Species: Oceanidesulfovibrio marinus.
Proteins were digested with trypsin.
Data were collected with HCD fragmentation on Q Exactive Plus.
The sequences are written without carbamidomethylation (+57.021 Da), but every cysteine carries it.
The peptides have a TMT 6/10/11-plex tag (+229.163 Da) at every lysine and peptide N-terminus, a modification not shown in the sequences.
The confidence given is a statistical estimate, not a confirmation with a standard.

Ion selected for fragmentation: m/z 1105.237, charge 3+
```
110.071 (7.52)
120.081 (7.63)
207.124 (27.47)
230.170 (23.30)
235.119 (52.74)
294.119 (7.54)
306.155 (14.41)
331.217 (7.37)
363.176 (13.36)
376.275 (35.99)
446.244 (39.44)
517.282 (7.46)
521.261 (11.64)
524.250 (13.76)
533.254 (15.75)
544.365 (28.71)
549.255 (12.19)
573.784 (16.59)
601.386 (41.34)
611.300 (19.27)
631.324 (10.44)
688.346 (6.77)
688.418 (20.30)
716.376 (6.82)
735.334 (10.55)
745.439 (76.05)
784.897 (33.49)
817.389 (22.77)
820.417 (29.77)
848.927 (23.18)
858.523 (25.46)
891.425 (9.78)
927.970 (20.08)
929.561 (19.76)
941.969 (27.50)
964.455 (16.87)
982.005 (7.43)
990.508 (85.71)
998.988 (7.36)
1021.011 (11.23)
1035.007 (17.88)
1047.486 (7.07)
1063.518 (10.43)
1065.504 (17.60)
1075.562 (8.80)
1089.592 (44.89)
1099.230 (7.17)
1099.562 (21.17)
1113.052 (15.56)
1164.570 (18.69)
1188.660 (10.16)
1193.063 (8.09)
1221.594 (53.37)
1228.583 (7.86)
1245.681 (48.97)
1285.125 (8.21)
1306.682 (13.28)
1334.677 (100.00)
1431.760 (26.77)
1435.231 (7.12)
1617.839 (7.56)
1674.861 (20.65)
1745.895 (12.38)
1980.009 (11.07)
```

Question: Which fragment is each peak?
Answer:
- y1, 376.275
- y3, 544.365
- y4, 601.386
- y5, 688.418
- y6, 745.439
- y7, 858.523
- y8, 929.561
- y9, 1089.592
- y10, 1188.660
- y11, 1245.681
- y12, 1431.760
- y13, 1617.839
- y14, 1674.861
- y15, 1745.895
- y17, 1980.009
- y17++, 990.508
- y19++, 1075.562
- b1, 331.217
- b2, 446.244
- b3, 517.282
- b4, 631.324
- b5, 688.346
- b6, 817.389
- b7, 964.455
- b8, 1065.504
- b9, 1164.570
- b10, 1221.594
- b11, 1334.677
- b13++, 784.897
- b14++, 820.417
- b15++, 848.927
- b16++, 941.969
- b17++, 1035.007
- b18++, 1063.518
- b19++, 1113.052
- b20++, 1193.063
- b21++, 1228.583
- b22++, 1285.125
- b8-H2O, 1047.486
- a11, 1306.682
- p-H2O+++, 1099.230
- p-NH3+++, 1099.562
- int(PH-CO), 207.124
- int(PH), 235.119
- int(PHA), 306.155
- int(PHAG), 363.176
- int(PHAGW), 549.255
- int(PHAGWW), 735.334
- imm(H), 110.071
- imm(F), 120.081
- cleaved tag, 230.170

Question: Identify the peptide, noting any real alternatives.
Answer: TDANGEFTVGIPHAGWWGVCALGSGPAK (prob. 99%)